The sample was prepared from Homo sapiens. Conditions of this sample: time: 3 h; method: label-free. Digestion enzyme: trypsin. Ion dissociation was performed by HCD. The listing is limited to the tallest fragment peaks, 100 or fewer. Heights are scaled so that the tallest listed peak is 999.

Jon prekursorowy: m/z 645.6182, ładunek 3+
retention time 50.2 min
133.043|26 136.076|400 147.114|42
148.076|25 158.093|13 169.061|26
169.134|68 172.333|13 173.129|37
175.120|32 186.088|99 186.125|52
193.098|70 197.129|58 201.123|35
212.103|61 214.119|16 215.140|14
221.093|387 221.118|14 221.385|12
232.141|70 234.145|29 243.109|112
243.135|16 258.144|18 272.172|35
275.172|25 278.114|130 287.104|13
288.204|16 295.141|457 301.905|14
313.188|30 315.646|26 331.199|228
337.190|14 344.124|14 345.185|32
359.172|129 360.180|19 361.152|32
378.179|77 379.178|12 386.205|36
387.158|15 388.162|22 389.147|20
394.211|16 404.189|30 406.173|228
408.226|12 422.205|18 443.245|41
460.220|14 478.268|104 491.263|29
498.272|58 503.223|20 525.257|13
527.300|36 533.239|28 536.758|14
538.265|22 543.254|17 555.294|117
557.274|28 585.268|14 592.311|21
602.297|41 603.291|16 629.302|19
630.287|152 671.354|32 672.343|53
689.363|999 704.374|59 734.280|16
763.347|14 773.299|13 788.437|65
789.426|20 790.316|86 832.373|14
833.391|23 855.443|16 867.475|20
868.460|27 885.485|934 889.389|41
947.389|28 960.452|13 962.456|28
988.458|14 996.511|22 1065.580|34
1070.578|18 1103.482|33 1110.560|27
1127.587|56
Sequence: (cam)-GVSGSC(cam)NIDVVC(cam)PEGDGR
Certainty: possible
Observed mass: 1933.833 Da
Assigned peaks: 133.043 (immonium C(cam)), 158.093 (y1-NH3), 175.120 (y1), 186.125 (a2), 214.119 (b2), 232.141 (y2), 315.646 (y6++), 387.158 (y4-NH3), 404.189 (y4), 533.239 (y5), 630.287 (y6), 773.299 (y7-NH3), 790.316 (y7), 832.373 (b8), 889.389 (y8), 947.389 (b9), 988.458 (y9), 1103.482 (y10)